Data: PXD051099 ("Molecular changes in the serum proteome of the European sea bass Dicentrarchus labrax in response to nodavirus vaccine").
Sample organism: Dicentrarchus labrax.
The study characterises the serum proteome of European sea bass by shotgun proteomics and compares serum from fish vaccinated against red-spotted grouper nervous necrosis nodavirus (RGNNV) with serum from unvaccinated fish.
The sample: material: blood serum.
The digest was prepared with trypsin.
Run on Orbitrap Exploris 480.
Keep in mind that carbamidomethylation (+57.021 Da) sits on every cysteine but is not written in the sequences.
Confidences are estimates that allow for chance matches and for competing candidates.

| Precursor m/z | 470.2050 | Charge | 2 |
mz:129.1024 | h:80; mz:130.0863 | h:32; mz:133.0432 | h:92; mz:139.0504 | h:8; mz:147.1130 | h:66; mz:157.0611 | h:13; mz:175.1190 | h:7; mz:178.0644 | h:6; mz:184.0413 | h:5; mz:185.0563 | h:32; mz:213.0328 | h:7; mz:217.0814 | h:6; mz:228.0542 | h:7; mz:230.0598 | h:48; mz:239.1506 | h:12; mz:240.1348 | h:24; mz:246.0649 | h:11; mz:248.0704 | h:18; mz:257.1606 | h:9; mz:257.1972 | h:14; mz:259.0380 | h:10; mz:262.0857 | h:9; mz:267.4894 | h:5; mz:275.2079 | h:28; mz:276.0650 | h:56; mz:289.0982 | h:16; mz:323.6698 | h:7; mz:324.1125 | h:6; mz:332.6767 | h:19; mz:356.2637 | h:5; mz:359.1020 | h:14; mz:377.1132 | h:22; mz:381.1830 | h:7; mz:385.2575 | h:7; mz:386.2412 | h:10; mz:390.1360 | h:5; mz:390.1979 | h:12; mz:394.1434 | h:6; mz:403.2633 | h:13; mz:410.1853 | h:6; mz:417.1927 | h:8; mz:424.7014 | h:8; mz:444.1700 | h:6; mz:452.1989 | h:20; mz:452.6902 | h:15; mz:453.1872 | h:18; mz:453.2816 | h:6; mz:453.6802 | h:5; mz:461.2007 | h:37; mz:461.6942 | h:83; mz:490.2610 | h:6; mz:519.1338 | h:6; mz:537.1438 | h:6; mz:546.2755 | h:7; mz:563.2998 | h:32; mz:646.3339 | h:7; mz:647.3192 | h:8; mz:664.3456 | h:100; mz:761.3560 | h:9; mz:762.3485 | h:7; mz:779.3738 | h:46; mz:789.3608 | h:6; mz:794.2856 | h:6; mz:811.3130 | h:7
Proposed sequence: CDTCQKK
Assignment confidence: 99%
Lower-ranked matches: none
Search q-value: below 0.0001; Order taken from the database: none
What each peak is:
y_1	147.11
y_2	275.21
y_3	403.26
y_4	563.30
y_5	664.35
y_5++	332.68
y_6	779.37
b_2	276.07
b_3	377.11
b_4	537.14
y_1-H2O	129.10
y_1-NH3	130.09
y_2-H2O	257.20
y_3-H2O	385.26
y_3-NH3	386.24
y_4-NH3	546.28
y_5-H2O	646.33
y_5-NH3	647.32
y_5-H2O++	323.67
y_6-H2O	761.36
y_6-NH3	762.35
y_6-H2O++	381.18
b_3-H2O	359.10
b_4-H2O	519.13
a_1	133.04
a_2	248.07
p-H2O++	461.20
p-NH3++	461.69
DT internal	217.08
QK internal	257.16
TC internal	262.09
CQ internal	289.10
CQK internal	417.19